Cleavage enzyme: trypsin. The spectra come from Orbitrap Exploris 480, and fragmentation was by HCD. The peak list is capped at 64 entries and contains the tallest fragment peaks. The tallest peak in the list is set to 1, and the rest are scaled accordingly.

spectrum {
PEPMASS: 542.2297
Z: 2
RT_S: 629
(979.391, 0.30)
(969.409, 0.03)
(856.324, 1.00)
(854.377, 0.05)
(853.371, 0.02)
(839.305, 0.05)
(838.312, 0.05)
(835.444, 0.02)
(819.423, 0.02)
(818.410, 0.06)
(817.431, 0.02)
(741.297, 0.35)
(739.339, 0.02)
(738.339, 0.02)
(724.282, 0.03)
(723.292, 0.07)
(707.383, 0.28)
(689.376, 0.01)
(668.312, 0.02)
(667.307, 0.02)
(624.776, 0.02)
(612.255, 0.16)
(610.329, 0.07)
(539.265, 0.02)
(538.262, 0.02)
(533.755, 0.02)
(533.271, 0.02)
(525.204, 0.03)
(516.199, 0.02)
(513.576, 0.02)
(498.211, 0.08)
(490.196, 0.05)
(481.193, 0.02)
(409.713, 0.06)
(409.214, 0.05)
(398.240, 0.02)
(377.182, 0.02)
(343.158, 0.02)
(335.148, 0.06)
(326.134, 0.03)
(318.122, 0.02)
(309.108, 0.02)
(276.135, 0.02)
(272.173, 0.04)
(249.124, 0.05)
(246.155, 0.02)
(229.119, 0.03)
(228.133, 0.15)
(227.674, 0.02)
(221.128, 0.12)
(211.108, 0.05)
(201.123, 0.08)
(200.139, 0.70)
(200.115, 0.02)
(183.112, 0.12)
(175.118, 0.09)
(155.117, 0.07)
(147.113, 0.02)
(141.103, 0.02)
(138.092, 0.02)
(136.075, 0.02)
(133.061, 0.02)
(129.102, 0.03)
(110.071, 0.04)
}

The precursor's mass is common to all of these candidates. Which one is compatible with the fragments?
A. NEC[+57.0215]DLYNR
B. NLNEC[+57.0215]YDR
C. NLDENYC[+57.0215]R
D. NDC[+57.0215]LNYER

Result: C, NLDENYC[+57.0215]R.

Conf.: 0.99
Assignments:
Y immonium: 136.075
y1: 175.118
a2: 200.139
int. LD-CO: 201.123
b2-NH3: 211.108
b2: 228.133
int. LD: 229.119
y2-NH3: 318.122
b3-NH3: 326.134
y2: 335.148
b3: 343.158
y3: 498.211
y4: 612.255
y5-H2O: 723.292
y5: 741.297
y6-H2O: 838.312
y6: 856.324
y7: 969.409